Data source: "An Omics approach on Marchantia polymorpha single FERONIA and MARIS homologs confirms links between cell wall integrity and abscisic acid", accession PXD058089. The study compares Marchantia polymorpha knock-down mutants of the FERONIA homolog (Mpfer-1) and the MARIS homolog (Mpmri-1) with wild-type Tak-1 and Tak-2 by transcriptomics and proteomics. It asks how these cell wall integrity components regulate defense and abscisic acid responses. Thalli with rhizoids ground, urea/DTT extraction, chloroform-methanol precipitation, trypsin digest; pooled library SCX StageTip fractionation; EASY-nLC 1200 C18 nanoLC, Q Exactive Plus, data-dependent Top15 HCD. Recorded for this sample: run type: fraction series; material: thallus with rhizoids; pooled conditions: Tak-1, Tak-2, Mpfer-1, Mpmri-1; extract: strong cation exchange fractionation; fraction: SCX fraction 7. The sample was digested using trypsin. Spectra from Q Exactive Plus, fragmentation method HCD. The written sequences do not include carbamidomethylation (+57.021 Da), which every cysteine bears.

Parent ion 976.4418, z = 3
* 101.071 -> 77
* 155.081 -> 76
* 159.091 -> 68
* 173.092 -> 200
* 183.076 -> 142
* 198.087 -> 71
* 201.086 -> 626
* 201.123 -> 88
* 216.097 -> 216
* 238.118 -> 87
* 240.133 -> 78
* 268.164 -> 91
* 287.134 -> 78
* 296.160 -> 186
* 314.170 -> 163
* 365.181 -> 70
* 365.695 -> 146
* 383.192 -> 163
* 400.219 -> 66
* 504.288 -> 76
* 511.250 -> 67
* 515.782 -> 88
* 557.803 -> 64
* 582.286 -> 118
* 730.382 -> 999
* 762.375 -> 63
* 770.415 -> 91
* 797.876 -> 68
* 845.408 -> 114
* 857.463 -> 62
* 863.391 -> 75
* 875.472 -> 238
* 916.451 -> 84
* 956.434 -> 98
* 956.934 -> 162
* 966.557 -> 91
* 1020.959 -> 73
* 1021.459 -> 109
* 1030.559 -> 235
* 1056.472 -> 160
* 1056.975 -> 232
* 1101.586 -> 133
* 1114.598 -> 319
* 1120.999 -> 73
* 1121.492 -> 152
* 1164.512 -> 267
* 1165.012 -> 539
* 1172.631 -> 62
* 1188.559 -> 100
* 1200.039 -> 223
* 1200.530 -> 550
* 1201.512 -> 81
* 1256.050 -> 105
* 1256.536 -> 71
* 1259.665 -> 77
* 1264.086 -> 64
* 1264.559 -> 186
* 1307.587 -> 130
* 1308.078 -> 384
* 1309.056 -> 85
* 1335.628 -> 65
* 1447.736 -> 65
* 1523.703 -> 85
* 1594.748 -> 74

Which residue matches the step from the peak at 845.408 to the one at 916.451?
A difference of 71.043 is observed; it matches alanine (A), residue mass 71.037.

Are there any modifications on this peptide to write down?
No, none.

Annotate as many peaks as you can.
730.382 y6, 201.086 b2, 1165.012 y21²⁺+i, 1308.078 y24²⁺+i, 1164.512 y21²⁺, 1056.975 y19²⁺+i, 1200.039 y22²⁺, 216.097 internal SQ, 173.092 a2, 296.160 b3-H2O, 383.192 b4-H2O, 314.170 b3, 956.934 y17²⁺+i, 1056.472 y19²⁺, 1121.492 y20²⁺+i, 365.695 y6²⁺, 183.076 b2-H2O, 1307.587 y24²⁺, 582.286 b6-H2O, 845.408 y7, 1021.459 y18²⁺+i, 1188.559 y11, 956.434 y17²⁺, 201.123 internal LS, 1523.703 y14, 916.451 y8, 287.134 internal SQA, 101.071 Q immonium, 504.288 y4, 863.391 y16²⁺, 1594.748 y15, 1120.999 y20²⁺, 1020.959 y18²⁺, 198.087 internal SQ-H2O, 797.876 y15²⁺, 159.091 W immonium, 511.250 b5-H2O, 400.219 internal ALSQ, 1335.628 y12

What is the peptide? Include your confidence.
EALSQASEAEWMASTFSNAADPENSRK, secure, 99%
Probably mixed in: HAGAPVAGTIPAAPASLGMSAAPM(ox)VLEVAQK, charge 3, m/z 977.18; its peaks: 875.472 b10, 1030.559 y9, 1114.598 b13, 1172.631 y11, 1259.665 y12, 1447.736 y14